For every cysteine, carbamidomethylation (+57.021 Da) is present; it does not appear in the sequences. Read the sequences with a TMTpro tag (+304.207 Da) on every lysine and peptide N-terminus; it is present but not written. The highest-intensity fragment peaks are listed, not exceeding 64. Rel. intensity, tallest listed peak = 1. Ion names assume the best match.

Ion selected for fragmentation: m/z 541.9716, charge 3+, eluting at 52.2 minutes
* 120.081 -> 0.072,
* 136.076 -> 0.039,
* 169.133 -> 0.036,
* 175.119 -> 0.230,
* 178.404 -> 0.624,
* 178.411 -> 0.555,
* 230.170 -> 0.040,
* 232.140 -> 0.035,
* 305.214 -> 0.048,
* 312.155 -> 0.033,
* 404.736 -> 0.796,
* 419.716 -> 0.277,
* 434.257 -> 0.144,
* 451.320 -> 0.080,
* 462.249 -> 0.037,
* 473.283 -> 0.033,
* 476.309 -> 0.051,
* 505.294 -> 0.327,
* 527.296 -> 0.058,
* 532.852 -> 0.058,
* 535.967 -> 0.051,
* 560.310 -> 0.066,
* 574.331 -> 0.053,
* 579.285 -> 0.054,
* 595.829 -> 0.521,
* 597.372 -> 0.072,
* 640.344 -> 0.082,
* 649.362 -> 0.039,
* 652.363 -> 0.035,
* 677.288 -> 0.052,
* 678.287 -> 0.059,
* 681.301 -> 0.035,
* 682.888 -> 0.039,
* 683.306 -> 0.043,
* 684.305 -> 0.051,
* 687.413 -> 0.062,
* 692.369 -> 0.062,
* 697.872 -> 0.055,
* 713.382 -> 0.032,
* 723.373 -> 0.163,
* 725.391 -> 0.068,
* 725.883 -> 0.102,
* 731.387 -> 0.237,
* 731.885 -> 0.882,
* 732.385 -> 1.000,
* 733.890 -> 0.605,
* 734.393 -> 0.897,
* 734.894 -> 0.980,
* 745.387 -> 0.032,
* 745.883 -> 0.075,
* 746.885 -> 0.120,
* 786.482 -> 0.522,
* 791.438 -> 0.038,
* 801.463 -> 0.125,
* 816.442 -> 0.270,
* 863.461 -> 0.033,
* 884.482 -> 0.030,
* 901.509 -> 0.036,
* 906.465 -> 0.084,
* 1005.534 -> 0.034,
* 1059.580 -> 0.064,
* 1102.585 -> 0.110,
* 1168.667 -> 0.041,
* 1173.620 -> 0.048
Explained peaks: y1 = 175.119, y2 = 232.140, y4 = 473.283, y5 = 574.331, y6 = 687.413, y7 = 786.482, y8(2+) = 462.249, y10(2+) = 560.310, y11(2+) = 595.829, b1 = 434.257, b2 = 505.294, y8-NH3 = 906.465, y9-NH3 = 1005.534, y10-NH3 = 1102.585, y11-NH3 = 1173.620, prec-H2O(3+) = 535.967, tag ion = 305.214
First choice: EAPVDVLTQIGR with a sodium ion in place of a proton (+21.982 Da); the site is not settled
Assignment confidence: 0.90
Species: Homo sapiens

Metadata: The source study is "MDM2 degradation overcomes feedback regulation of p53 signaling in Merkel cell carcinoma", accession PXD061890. Sample origin: Homo sapiens. The proteins had been digested by trypsin. Setup: Orbitrap Fusion Lumos, HCD.